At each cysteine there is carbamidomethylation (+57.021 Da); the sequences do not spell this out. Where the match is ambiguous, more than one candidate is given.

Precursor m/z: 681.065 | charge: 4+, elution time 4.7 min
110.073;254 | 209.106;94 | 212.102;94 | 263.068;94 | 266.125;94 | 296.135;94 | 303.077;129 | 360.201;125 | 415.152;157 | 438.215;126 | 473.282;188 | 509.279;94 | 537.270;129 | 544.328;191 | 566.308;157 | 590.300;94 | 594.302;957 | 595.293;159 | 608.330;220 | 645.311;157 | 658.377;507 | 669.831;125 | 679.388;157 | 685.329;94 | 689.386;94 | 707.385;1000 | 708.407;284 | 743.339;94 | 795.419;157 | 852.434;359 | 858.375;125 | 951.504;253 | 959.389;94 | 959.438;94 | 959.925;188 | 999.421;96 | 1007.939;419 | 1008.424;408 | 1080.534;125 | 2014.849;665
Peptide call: AHGTAVGLPSDDDM(ox)GNSEVGHNALGAGR
Probability: 0.99
Formula: C109H173N37O43S
Peak assignments: 360.201 is y4, 473.282 is y5 +L, 544.328 is y6 +A, 795.419 is y8 +HN, 852.434 is y9 +G, 951.504 is y10 +V, 1080.534 is y11 +E, 669.831 is y14++ +GNS, 743.339 is y15++ +M(ox), 858.375 is y17++ +DD, 959.389 is y19++ +SD, 2014.849 is y20 +P, 1007.939 is y20++, 209.106 is b2 +AH, 266.125 is b3 +G, 438.215 is b5 +TA, 537.270 is b6 +V, 594.302 is b7 +G, 707.385 is b8 +L, 999.421 is y20-NH3++, 689.386 is b8-H2O, 566.308 is a7, 679.388 is a8, 263.068 is internal DM(ox), 296.135 is internal HGT, 110.073 is immonium H

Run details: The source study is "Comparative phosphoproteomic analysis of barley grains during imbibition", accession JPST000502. Sample details: organism: Hordeum vulgare; strain: Golden Promise; material: embryo; extract: phosphopeptide enrichment (HAMMOC, titania). Proteolysis was carried out with trypsin. The data come from TripleTOF 5600.